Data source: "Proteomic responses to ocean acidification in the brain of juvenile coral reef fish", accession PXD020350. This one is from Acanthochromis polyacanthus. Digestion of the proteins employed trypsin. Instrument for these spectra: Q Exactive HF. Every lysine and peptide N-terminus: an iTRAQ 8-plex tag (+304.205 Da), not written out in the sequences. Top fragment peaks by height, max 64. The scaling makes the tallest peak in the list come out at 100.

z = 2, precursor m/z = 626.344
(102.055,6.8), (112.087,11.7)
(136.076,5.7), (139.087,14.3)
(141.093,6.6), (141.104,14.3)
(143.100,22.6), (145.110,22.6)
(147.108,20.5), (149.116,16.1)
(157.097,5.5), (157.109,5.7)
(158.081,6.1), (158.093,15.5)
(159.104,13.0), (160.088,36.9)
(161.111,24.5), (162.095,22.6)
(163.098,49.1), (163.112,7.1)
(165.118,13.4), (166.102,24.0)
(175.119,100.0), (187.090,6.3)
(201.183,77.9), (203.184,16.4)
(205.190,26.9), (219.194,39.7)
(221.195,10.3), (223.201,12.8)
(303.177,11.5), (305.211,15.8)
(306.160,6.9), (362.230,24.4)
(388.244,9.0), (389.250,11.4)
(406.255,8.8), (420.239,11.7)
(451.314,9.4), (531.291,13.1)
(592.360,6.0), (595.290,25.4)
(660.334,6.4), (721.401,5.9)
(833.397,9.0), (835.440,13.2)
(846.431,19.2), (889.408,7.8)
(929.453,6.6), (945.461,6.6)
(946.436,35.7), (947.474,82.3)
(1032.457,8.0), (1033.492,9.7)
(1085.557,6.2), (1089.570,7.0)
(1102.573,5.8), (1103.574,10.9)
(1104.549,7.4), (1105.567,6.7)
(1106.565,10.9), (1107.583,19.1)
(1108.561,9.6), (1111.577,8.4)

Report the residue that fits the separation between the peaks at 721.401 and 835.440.
They sit 114.039 apart, and that matches asparagine (N) (residue mass 114.043).

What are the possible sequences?
TSVENLER
Posterior probability: 0.99

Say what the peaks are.
175.12 -> y1 | 846.43 -> y7 | 305.21 -> tag ion | 158.09 -> y1-NH3 | 835.44 -> b5 | 531.29 -> y4 | 112.09 -> immonium R-NH3 | 406.26 -> b1 | 102.06 -> immonium E | 660.33 -> y5 | 592.36 -> b3 | 721.40 -> b4 | 157.11 -> y1-H2O